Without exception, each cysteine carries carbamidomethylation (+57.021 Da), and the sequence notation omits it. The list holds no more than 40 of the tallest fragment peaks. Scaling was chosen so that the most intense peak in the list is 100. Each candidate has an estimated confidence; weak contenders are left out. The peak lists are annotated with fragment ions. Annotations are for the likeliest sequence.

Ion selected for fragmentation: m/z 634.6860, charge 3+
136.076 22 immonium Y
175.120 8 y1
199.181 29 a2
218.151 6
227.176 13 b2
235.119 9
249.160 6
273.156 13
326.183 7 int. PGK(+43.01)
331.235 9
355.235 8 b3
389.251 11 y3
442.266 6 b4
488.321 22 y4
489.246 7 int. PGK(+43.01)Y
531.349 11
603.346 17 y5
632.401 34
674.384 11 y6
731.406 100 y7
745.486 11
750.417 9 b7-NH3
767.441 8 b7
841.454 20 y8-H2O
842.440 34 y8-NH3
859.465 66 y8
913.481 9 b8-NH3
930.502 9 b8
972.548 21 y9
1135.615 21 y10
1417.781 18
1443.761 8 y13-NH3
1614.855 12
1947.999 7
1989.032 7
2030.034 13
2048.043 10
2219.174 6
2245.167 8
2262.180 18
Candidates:
* IIQSPGK(+43.01)YIQGADVLTR	0.90
Formula: C84H140N24O26 | Monoisotopic mass: 1901.0371 Da | Mass error: -0.5 ppm | Cleavages seen: 12 of 16 | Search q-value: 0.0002 | Neutral mass: 1901.036 Da

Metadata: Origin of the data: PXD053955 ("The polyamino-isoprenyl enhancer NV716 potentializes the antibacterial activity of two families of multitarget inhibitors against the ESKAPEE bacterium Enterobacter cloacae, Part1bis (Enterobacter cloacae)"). Species of origin: Enterobacter cloacae. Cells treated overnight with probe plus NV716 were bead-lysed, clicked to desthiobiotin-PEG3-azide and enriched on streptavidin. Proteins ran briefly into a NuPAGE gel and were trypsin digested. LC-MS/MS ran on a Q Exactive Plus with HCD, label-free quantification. Recorded for this sample: strain: ATCC 23355; material: cell lysate; extract: streptavidin enrichment of click-labelled proteins. The peptides come from proteins digested with trypsin. Data acquired on Q Exactive Plus. Where isotope peaks gave a fragment's charge, it was converted to its singly charged m/z.